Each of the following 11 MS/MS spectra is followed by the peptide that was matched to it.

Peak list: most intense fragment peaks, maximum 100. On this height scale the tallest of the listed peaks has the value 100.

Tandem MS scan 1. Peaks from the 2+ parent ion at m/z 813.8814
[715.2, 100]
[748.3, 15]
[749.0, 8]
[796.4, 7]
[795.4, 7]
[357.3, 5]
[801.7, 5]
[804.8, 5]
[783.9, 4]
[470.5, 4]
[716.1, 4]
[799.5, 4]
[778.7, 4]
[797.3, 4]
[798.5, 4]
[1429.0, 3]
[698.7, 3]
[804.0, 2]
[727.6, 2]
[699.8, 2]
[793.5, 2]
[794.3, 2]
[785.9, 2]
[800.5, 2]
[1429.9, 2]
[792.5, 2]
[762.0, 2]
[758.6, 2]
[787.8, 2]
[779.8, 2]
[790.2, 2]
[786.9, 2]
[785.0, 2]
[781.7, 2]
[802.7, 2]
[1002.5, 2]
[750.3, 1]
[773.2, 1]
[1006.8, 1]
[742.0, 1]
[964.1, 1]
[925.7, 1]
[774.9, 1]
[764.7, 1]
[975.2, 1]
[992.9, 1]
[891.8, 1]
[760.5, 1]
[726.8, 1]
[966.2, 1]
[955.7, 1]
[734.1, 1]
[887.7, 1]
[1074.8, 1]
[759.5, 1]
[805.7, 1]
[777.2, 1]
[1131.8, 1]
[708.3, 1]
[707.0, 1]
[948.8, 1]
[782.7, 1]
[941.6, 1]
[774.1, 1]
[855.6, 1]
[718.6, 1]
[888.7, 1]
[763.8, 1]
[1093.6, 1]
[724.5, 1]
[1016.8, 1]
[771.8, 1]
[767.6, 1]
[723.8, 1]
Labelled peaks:
| m/z | ion |
|---|---|
| 715.2 | y(12)^2 |
| 804.8 | precursor-18^2 |
Best match: VVPEAEDEFYDSVK
How sure: fairly confident
Alternatives: nothing close
Explained intensity: 39%
Cleavages seen: 1 of 13
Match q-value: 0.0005
Residues whose order the peaks leave open: P3-K14

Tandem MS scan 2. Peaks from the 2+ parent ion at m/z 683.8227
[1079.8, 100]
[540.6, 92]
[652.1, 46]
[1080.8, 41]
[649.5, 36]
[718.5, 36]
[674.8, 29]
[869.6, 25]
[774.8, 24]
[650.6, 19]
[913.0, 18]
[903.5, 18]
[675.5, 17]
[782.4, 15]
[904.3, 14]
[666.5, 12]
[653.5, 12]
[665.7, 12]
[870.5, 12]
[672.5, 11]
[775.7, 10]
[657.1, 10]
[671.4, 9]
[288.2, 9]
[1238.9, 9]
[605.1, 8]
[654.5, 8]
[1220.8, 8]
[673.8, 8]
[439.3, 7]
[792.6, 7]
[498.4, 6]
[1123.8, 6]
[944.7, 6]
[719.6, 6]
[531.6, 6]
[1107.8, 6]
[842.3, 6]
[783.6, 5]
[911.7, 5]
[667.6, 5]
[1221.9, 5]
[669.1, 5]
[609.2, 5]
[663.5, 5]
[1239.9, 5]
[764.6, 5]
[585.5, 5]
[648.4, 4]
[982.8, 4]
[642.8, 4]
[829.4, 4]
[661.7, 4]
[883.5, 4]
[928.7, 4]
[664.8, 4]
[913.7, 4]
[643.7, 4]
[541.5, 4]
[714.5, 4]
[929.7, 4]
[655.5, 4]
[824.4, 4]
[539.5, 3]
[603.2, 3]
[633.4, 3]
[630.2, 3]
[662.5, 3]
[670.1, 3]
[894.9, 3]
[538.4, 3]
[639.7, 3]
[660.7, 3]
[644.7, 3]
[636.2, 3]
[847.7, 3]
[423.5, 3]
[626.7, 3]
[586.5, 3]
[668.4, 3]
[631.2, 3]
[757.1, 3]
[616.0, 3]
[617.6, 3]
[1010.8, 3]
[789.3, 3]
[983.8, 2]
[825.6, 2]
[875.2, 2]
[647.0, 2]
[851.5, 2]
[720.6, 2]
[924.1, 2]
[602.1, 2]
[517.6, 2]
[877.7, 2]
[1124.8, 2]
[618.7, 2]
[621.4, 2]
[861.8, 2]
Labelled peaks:
| m/z | ion |
|---|---|
| 439.3 | y(3) |
| 538.4 | y(4) |
| 653.5 | y(5) |
| 782.4 | y(6) |
| 869.6 | y(7) |
| 982.8 | y(8) |
| 1079.8 | y(9) |
| 540.6 | y(9)^2 |
| 605.1 | y(10)^2 |
| 288.2 | b(3) |
| 498.4 | b(5) |
| 585.5 | b(6) |
| 714.5 | b(7) |
| 829.4 | b(8) |
| 928.7 | b(9) |
| 1220.8 | b(11) |
| 851.5 | y(7)-18 |
| 674.8 | precursor-18^2 |
| 783.6 | y(6) 13C |
| 870.5 | y(7) 13C |
| 983.8 | y(8) 13C |
| 1080.8 | y(9) 13C |
| 1221.9 | b(11) 13C |
Best match: TGEPLSEDVYEK
How sure: confident
Alternatives: nothing close
Explained intensity: 43%
Cleavages seen: 9 of 11
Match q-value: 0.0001
Residues whose order the peaks leave open: T1-G2, Y10-E11

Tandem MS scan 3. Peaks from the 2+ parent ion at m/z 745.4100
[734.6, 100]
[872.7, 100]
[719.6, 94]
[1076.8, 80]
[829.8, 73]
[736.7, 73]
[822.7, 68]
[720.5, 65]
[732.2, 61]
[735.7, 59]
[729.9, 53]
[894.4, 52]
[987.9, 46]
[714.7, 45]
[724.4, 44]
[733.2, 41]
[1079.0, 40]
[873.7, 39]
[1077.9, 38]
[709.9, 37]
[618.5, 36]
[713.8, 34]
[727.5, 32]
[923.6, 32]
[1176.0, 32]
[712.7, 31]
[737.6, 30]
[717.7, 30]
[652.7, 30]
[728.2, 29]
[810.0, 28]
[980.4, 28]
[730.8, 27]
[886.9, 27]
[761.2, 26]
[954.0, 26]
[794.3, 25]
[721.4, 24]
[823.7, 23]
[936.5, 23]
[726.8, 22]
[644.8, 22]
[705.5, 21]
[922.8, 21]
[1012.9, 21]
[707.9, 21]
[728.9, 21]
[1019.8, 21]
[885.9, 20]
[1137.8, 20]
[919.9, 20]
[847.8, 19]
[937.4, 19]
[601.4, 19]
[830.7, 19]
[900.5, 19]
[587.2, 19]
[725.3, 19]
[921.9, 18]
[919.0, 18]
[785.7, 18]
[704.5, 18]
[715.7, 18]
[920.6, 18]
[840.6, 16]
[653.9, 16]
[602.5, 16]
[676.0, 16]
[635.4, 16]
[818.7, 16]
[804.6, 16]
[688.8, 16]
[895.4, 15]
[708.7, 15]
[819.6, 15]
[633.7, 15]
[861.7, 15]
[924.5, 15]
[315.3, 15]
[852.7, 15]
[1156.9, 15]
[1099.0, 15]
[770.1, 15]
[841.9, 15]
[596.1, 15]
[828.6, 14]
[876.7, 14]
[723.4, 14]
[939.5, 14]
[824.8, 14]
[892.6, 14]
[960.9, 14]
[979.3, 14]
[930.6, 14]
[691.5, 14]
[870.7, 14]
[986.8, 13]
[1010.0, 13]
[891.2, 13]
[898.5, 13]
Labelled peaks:
| m/z | ion |
|---|---|
| 633.7 | y(5) |
| 704.5 | y(6) |
| 872.7 | y(8) |
| 1019.8 | y(9) |
| 1076.8 | y(10) |
| 1176.0 | y(11) |
| 315.3 | b(3) |
| 618.5 | b(6) |
| 601.4 | b(6)-17 |
| 840.6 | b(9)-17 |
| 736.7 | precursor-18^2 |
| 873.7 | y(8) 13C |
| 1077.9 | y(10) 13C |
Best match: SNIVGM[+15.9949]PAALLLM[+15.9949]K
How sure: fairly confident
Alternatives: nothing close
Explained intensity: 18%
Cleavages seen: 6 of 13
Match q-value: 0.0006
Residues whose order the peaks leave open: S1-I3, P7-A8, L10-K14

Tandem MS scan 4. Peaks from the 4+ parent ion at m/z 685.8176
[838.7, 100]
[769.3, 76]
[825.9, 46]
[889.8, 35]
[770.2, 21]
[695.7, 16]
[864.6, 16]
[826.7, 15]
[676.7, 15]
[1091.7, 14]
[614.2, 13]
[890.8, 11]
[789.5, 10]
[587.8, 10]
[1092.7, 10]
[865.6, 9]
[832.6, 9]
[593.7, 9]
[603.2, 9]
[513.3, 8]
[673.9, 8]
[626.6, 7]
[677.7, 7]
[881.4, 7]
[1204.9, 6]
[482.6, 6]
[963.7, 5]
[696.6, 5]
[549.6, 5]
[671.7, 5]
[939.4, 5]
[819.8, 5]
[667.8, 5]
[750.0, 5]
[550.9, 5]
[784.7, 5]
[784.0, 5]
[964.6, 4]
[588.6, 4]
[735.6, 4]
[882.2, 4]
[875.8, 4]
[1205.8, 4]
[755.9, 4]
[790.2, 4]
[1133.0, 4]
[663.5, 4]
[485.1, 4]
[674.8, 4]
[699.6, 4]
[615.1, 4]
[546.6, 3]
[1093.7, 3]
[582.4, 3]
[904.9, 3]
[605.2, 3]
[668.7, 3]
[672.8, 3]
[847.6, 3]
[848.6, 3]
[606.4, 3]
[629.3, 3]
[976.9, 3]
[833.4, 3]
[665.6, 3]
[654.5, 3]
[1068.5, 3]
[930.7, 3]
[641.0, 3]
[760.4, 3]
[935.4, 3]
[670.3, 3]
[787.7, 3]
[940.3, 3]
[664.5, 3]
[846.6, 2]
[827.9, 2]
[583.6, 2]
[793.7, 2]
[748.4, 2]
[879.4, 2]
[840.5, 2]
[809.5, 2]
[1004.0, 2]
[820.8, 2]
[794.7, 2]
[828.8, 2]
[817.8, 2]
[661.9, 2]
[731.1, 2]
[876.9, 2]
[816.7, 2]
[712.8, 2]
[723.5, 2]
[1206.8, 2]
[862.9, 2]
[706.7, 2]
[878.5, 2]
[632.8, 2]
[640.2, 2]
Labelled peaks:
| m/z | ion |
|---|---|
| 582.4 | y(4) |
| 614.2 | y(10)^2 |
| 695.7 | y(11)^2 |
| 769.3 | y(12)^2 |
| 825.9 | y(13)^2 |
| 889.8 | y(14)^2 |
| 593.7 | y(14)^3 |
| 789.5 | y(19)^3 |
| 864.6 | b(7) |
| 963.7 | b(8) |
| 1091.7 | b(9) |
| 1204.9 | b(10) |
| 603.2 | b(10)^2 |
| 676.7 | b(11)^2 |
| 865.6 | b(7) 13C |
| 1092.7 | b(9) 13C |
Best match: VEFTEEEVQIFYEEGDVDHNRR
How sure: confident
Alternatives: nothing close
Explained intensity: 40%
Cleavages seen: 8 of 21
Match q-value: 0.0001
Residues whose order the peaks leave open: V1-F3, T4-E7, E13-D18, H19-R22

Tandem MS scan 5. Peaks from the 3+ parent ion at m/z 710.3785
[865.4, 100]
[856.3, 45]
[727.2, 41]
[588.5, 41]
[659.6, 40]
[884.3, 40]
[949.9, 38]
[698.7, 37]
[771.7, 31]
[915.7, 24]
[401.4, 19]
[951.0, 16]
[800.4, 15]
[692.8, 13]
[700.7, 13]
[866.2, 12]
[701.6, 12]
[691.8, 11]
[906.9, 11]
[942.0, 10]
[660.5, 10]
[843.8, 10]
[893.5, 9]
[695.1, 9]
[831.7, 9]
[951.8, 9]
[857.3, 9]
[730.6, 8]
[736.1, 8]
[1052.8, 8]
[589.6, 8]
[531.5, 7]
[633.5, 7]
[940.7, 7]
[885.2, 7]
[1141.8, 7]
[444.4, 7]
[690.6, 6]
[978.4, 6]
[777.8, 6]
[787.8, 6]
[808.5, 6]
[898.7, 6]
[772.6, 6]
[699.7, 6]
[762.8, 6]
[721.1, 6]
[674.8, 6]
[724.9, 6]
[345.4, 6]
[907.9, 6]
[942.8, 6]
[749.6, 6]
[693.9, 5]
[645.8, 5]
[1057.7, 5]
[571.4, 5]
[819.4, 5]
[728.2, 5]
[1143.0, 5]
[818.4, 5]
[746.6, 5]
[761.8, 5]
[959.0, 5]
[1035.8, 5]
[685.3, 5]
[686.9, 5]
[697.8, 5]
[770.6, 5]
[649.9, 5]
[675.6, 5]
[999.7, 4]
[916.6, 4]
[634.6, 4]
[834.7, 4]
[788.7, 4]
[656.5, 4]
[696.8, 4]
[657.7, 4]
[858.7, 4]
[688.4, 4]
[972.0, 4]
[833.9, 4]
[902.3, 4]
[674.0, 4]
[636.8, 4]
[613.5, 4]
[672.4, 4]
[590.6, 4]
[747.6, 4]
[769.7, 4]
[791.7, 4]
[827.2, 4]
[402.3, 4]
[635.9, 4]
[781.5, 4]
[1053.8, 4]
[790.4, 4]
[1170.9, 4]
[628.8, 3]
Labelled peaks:
| m/z | ion |
|---|---|
| 345.4 | y(3) |
| 444.4 | y(4) |
| 531.5 | y(5) |
| 588.5 | y(6) |
| 659.6 | y(7) |
| 730.6 | y(8) |
| 831.7 | y(9) |
| 865.4 | y(17)^2 |
| 915.7 | y(18)^2 |
| 401.4 | b(4) |
| 781.5 | b(8) |
| 1057.7 | b(10) |
| 700.7 | b(13)^2 |
| 736.1 | b(14)^2 |
| 771.7 | b(15)^2 |
| 800.4 | b(16)^2 |
| 843.8 | b(17)^2 |
| 949.9 | b(19)^2 |
| 856.3 | y(17)-18^2 |
| 906.9 | y(18)-18^2 |
| 727.2 | b(14)-18^2 |
| 884.3 | b(18)-18^2 |
| 402.3 | b(4) 13C |
| 589.6 | y(6) 13C |
| 660.5 | y(7) 13C |
Best match: DLATPPGEYILQTAAGSVLGR
How sure: confident
Alternatives: nothing close
Explained intensity: 54%
Cleavages seen: 12 of 20
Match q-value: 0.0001
Residues whose order the peaks leave open: D1-A3, P5-E8, Y9-I10, L11-Q12, G20-R21

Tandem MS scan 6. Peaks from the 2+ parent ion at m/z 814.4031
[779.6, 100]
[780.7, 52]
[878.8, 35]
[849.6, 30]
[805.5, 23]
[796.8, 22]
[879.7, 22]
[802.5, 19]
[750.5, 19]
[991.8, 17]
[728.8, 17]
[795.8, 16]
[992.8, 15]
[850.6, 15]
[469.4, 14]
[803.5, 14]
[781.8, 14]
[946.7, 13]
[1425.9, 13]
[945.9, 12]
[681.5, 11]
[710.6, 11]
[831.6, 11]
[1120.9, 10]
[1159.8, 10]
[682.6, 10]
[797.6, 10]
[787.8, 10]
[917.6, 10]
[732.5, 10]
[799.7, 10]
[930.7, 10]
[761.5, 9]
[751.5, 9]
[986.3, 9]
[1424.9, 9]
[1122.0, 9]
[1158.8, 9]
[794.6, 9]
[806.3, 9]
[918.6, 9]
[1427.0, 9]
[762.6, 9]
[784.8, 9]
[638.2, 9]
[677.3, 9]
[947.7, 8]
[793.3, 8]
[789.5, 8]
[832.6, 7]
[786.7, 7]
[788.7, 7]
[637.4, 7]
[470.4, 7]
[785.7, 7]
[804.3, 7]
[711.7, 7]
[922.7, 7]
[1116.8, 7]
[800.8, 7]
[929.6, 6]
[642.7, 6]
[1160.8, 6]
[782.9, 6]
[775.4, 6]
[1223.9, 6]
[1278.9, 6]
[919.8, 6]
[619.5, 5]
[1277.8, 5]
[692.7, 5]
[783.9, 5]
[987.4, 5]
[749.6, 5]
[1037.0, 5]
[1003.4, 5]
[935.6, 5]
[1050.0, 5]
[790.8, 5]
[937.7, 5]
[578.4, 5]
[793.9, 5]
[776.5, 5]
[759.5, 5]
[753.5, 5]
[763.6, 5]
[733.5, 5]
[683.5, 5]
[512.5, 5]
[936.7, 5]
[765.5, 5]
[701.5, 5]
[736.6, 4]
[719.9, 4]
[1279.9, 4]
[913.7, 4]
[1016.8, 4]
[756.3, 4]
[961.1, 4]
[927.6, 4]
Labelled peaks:
| m/z | ion |
|---|---|
| 512.5 | y(4) |
| 682.6 | y(6) |
| 779.6 | y(7) |
| 878.8 | y(8) |
| 991.8 | y(9) |
| 1120.9 | y(10) |
| 728.8 | y(13)^2 |
| 637.4 | b(6) |
| 750.5 | b(7) |
| 849.6 | b(8) |
| 946.7 | b(9) |
| 1116.8 | b(11) |
| 619.5 | b(6)-18 |
| 831.6 | b(8)-18 |
| 732.5 | b(7)-18 or b(14)-18^2 |
| 805.5 | precursor-18^2 |
| 683.5 | y(6) 13C |
| 751.5 | b(7) 13C |
| 780.7 | y(7) 13C |
| 832.6 | b(8)-18 13C |
| 850.6 | b(8) 13C |
| 879.7 | y(8) 13C |
| 947.7 | b(9) 13C |
| 1122.0 | y(10) 13C |
Best match: GDGDYEIVPGLHIDK
How sure: confident
Alternatives: nothing close
Explained intensity: 43%
Cleavages seen: 7 of 14
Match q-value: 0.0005
Residues whose order the peaks leave open: G1-D2, G3-Y5, G10-L11, H12-K15

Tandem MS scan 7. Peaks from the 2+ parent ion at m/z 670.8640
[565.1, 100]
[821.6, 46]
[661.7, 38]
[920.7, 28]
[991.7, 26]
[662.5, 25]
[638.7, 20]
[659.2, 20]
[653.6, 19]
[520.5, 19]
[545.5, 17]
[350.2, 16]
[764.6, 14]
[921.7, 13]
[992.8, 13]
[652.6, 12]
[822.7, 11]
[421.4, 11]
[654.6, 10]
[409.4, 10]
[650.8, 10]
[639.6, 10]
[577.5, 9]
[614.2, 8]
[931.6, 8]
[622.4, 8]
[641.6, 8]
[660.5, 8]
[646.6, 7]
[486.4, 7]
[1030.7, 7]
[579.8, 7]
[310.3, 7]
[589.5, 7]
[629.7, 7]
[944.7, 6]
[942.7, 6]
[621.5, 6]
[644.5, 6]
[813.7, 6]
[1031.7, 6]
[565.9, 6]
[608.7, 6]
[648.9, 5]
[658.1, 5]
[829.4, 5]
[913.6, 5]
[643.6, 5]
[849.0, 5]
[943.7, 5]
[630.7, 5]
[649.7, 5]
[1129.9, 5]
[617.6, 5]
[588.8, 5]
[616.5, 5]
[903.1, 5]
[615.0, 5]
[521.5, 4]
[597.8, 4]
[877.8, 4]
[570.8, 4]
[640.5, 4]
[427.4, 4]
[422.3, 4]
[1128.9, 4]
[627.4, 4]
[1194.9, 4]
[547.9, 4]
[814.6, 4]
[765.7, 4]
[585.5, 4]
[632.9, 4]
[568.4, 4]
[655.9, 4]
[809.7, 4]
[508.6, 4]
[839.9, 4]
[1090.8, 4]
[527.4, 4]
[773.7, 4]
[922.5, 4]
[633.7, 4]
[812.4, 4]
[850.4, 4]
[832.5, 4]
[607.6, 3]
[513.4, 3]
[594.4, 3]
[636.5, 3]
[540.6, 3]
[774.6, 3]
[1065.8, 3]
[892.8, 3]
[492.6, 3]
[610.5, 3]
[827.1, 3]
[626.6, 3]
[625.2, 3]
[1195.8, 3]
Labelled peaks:
| m/z | ion |
|---|---|
| 568.4 | y(4) |
| 764.6 | y(6) |
| 821.6 | y(7) |
| 920.7 | y(8) |
| 991.7 | y(9) |
| 1128.9 | y(10) |
| 565.1 | y(10)^2 |
| 350.2 | b(3) |
| 421.4 | b(4) |
| 520.5 | b(5) |
| 577.5 | b(6) |
| 773.7 | b(8) |
| 1065.8 | b(10) |
| 492.6 | a(5) |
| 661.7 | precursor-18^2 |
| 521.5 | b(5) 13C |
| 765.7 | y(6) 13C |
| 822.7 | y(7) 13C |
| 921.7 | y(8) 13C |
| 992.8 | y(9) 13C |
Best match: VIHAVGPVYEEK
How sure: confident
Alternatives: nothing close
Explained intensity: 43%
Cleavages seen: 7 of 11
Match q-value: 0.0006
Residues whose order the peaks leave open: V1-I2, P7-V8, Y9-E10, E11-K12

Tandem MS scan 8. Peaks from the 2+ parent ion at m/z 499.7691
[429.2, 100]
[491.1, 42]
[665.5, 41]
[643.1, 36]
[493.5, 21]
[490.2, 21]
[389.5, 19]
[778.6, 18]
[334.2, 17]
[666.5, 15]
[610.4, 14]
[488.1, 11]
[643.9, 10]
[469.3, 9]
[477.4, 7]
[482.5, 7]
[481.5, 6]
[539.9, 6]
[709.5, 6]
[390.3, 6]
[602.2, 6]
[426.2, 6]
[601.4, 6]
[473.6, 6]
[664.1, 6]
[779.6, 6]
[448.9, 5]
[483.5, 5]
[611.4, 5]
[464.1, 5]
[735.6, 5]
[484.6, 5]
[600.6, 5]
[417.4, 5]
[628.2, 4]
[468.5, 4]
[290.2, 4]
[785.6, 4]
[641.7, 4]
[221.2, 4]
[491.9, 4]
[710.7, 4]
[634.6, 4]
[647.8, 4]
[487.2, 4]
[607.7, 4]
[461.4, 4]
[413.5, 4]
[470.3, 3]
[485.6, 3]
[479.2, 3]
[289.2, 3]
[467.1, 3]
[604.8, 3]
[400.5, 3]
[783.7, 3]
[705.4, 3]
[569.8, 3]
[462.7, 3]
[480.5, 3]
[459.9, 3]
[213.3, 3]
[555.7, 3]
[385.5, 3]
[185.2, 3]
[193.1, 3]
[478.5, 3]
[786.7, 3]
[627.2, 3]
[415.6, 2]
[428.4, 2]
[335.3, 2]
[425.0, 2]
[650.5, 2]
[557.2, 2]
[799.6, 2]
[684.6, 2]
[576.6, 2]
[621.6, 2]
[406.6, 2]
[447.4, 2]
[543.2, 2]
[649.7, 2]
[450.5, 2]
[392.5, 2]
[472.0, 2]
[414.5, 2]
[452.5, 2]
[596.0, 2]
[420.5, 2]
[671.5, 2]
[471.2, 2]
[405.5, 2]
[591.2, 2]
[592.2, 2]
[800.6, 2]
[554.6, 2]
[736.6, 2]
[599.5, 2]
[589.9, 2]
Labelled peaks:
| m/z | ion |
|---|---|
| 290.2 | y(2) |
| 389.5 | y(3) |
| 665.5 | y(5) |
| 778.6 | y(6) |
| 221.2 | b(2) |
| 334.2 | b(3) |
| 610.4 | b(5) |
| 709.5 | b(6) |
| 469.3 | a(4) |
| 491.1 | precursor-18^2 |
| 390.3 | y(3) 13C |
| 611.4 | b(5) 13C |
| 666.5 | y(5) 13C |
| 779.6 | y(6) 13C |
Best match: GYLYIVDR
How sure: fairly confident
Alternatives: nothing close
Explained intensity: 31%
Cleavages seen: 4 of 7
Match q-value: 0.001
Residues whose order the peaks leave open: G1-Y2, Y4-I5, D7-R8

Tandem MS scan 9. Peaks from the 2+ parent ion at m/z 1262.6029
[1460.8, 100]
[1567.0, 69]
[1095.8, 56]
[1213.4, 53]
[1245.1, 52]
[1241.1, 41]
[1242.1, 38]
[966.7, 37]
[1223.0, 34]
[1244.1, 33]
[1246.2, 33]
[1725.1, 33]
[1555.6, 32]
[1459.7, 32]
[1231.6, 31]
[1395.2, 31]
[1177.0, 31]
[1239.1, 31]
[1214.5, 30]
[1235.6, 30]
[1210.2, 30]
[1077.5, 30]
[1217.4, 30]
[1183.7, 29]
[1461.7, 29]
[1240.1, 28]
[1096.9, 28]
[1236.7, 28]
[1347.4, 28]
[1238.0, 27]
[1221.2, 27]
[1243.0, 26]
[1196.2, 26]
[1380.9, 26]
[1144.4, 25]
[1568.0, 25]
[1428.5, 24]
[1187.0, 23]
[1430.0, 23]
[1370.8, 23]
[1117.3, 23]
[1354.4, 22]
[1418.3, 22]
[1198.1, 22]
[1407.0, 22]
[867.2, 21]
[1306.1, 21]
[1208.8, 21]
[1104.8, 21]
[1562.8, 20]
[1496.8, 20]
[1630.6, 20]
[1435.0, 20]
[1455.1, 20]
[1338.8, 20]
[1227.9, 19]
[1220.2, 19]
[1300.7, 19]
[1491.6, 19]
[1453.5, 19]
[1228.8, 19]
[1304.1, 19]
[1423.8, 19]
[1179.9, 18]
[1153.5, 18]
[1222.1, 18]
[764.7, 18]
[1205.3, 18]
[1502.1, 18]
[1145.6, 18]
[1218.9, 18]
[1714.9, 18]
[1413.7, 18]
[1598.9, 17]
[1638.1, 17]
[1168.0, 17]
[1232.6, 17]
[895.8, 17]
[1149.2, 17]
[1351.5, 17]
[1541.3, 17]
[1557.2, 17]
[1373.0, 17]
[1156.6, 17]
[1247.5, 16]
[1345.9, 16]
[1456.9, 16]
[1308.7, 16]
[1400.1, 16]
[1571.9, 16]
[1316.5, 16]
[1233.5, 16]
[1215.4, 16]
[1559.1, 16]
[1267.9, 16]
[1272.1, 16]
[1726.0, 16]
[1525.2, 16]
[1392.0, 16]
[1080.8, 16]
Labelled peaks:
| m/z | ion |
|---|---|
| 764.7 | y(6) |
| 895.8 | y(7) |
| 966.7 | y(8) |
| 1095.8 | y(9) |
| 1380.9 | y(12) |
| 1567.0 | y(14) |
| 1638.1 | y(15) |
| 1725.1 | y(16) |
| 1430.0 | b(14) |
| 1559.1 | b(15) |
| 1096.9 | y(9) 13C |
| 1568.0 | y(14) 13C |
| 1726.0 | y(16) 13C |
Best match: NLQELTTSAGEDAVEAMNTFVQR
How sure: fairly confident
Alternatives: nothing close
Explained intensity: 16%
Cleavages seen: 8 of 22
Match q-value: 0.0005
Residues whose order the peaks leave open: N1-T7, G10-E11, D12-V14, N18-R23

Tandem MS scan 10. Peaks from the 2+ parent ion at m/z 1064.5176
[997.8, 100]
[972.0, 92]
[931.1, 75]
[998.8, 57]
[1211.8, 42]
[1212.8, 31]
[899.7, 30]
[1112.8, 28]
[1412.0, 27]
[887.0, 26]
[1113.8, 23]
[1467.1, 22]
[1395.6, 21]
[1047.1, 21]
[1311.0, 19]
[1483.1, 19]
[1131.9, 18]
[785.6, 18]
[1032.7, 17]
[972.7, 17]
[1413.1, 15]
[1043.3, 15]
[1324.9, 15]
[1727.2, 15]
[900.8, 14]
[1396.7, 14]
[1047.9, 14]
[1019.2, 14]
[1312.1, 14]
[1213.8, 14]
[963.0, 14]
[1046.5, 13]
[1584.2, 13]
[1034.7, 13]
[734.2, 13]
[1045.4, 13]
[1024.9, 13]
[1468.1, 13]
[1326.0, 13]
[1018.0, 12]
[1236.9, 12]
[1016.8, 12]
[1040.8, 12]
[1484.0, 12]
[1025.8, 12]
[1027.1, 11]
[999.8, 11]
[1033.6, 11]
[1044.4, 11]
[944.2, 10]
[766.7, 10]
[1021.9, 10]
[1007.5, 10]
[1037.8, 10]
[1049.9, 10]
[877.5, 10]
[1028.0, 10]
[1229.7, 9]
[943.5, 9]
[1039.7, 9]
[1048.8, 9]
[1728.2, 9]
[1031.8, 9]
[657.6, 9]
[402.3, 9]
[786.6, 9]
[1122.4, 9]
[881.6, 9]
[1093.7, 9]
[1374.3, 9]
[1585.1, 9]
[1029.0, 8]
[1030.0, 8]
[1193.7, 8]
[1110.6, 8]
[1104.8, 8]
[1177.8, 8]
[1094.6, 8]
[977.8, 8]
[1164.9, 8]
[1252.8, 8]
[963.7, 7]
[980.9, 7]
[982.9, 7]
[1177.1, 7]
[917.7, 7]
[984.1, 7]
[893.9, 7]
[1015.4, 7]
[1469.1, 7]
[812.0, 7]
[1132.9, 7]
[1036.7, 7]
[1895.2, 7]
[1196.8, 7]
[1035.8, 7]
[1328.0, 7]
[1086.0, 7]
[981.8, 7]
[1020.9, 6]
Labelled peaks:
| m/z | ion |
|---|---|
| 657.6 | y(5) |
| 785.6 | y(6) |
| 997.8 | y(8) |
| 1112.8 | y(9) |
| 1211.8 | y(10) |
| 1324.9 | y(11) |
| 1412.0 | y(12) |
| 1483.1 | y(13) |
| 972.0 | y(18)^2 |
| 917.7 | b(10) |
| 1016.8 | b(11) |
| 1131.9 | b(12) |
| 1895.2 | b(18) |
| 980.9 | y(8)-17 |
| 899.7 | b(10)-18 |
| 998.8 | y(8) 13C |
| 1132.9 | b(12) 13C |
| 1212.8 | y(10) 13C |
| 1326.0 | y(11) 13C |
| 1413.1 | y(12) 13C |
| 1484.0 | y(13) 13C |
Best match: ADGLGMTASIVDPDKFEFSK
How sure: confident
Alternatives: nothing close
Explained intensity: 38%
Cleavages seen: 10 of 19
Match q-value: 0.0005
Residues whose order the peaks leave open: A1-D2, G3-T7, P13-D14, F16-F18, S19-K20

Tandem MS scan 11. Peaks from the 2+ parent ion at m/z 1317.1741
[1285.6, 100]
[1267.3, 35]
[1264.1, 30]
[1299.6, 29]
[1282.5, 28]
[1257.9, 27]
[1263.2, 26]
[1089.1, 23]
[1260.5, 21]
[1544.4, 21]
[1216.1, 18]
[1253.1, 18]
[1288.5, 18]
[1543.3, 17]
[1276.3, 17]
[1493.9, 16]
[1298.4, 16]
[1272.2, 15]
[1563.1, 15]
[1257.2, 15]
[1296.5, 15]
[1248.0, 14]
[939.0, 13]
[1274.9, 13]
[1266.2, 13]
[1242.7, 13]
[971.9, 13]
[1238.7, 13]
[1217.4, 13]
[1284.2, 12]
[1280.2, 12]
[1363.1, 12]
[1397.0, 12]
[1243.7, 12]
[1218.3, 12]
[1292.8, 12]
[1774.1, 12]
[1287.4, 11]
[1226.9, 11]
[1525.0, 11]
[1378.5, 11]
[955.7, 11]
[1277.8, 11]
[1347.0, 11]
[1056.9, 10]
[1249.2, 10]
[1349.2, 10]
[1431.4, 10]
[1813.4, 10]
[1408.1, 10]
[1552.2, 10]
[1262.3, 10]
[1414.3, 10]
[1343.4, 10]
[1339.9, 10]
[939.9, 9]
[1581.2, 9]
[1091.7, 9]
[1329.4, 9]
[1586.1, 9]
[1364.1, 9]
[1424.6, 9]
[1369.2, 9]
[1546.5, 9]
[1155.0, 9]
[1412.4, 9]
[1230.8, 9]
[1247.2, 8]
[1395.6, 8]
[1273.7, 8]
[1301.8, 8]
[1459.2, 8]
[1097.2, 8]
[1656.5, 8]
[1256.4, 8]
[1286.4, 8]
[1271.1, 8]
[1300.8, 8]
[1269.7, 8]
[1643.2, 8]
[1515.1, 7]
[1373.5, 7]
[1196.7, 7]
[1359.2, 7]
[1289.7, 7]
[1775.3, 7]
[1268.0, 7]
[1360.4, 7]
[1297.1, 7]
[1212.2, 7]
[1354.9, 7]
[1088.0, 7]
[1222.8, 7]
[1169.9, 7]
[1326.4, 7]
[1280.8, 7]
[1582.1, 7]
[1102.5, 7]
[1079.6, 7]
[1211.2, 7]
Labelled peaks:
| m/z | ion |
|---|---|
| 955.7 | y(8) |
| 1774.1 | y(15) |
| 1775.3 | y(15) 13C |
Best match: TTETELGKEM[+15.9949]TNLLTFQSGYLIK
How sure: fairly confident
Alternatives: nothing close
Explained intensity: 2%
Cleavages seen: 2 of 22
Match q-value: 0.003
Residues whose order the peaks leave open: T1-K8, E9-T15, F16-K23

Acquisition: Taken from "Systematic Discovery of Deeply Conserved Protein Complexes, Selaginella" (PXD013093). Sample source (organism): Selaginella moellendorffii. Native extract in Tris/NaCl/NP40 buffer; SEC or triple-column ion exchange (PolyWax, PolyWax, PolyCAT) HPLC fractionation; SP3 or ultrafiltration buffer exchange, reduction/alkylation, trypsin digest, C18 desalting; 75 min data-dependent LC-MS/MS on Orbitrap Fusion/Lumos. Cleavage enzyme: trypsin. What were the spectra measured on? Orbitrap Fusion Lumos. Low-resolution MS/MS; allow 0.5 m/z on fragment masses.